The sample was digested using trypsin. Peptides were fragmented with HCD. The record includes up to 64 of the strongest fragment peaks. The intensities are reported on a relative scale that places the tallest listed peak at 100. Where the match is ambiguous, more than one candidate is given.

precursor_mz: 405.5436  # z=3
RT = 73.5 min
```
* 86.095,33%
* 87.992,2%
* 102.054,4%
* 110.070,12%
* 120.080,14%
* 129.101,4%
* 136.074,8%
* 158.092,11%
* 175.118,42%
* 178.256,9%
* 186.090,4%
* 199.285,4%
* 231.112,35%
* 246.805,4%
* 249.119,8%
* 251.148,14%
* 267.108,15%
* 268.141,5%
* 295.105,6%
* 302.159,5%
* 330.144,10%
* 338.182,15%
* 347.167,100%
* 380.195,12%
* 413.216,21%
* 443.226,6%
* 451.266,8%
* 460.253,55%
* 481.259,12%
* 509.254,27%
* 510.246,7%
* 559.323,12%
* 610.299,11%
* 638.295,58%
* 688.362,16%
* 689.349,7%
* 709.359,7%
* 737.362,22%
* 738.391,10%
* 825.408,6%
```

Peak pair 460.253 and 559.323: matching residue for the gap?
The gap is 99.070, which matches valine (V), residue mass 99.068.

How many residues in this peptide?
Residue count: 10.

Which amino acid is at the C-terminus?
Arginine (R).

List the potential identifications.
EFIHEVIGDR [confident]

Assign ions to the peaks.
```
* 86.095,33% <imm L/I>
* 87.992,2% <?>
* 102.054,4% <a1>
* 110.070,12% <imm H>
* 120.080,14% <imm F>
* 129.101,4% <?>
* 136.074,8% <?>
* 158.092,11% <y1-NH3>
* 175.118,42% <y1>
* 178.256,9% <?>
* 186.090,4% <?>
* 199.285,4% <?>
* 231.112,35% <?>
* 246.805,4% <?>
* 249.119,8% <a2>
* 251.148,14% <internal IH>
* 267.108,15% <internal HE>
* 268.141,5% <?>
* 295.105,6% <?>
* 302.159,5% <?>
* 330.144,10% <y3-NH3>
* 338.182,15% <?>
* 347.167,100% <y3>
* 380.195,12% <internal IHE>
* 413.216,21% <y7(2+)>
* 443.226,6% <y4-NH3>
* 451.266,8% <?>
* 460.253,55% <y4>
* 481.259,12% <?>
* 509.254,27% <b4-H2O>
* 510.246,7% <?>
* 559.323,12% <y5>
* 610.299,11% <?>
* 638.295,58% <b5-H2O>
* 688.362,16% <y6>
* 689.349,7% <?>
* 709.359,7% <?>
* 737.362,22% <b6-H2O>
* 738.391,10% <?>
* 825.408,6% <y7>
```

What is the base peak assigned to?
mz=347.167; ion=y3; description=the last 3 residues (GDR), charge 1+